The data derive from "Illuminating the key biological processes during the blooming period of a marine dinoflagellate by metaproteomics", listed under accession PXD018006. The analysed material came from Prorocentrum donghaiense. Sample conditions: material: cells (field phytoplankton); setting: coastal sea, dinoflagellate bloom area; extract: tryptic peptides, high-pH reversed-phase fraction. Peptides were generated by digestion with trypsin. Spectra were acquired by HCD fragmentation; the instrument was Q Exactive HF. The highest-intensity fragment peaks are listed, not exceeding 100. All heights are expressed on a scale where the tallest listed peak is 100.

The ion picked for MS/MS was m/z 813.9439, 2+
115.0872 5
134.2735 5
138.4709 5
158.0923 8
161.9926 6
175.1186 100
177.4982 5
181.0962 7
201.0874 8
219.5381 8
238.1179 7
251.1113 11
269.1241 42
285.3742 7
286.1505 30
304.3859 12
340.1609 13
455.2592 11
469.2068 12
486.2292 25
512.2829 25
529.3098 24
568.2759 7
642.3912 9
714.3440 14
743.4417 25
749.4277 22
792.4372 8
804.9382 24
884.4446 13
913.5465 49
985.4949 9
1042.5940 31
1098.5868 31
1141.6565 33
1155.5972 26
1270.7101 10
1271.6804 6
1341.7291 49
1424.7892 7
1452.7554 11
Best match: ERAEVEAVTLGPTVR
Est. probability: 99%
PTMs: none | Chemical formula: C69H119N21O24 | Calculated monoisotopic mass: 1625.8737 Da | Error: -0.3 ppm | Matched intensity: 87% | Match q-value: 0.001 | Precursor neutral mass: 1625.873 Da
Interpreted peaks: [(158.09, "y1-NH3"), (175.12, "y1"), (201.09, "internal AE"), (269.12, "b2-NH3"), (286.15, "b2"), (340.16, "b3-NH3"), (455.26, "y4-NH3"), (469.21, "b4-NH3"), (486.23, "b4"), (512.28, "y5-NH3"), (529.31, "y5"), (568.28, "b5-NH3"), (642.39, "y6"), (714.34, "b6"), (743.44, "y7"), (749.43, "y14++"), (804.94, "prec-H2O++"), (884.44, "b8"), (913.55, "y9"), (985.49, "b9"), (1042.59, "y10"), (1098.59, "b10"), (1141.66, "y11"), (1155.60, "b11"), (1270.71, "y12"), (1341.73, "y13"), (1452.76, "b14")]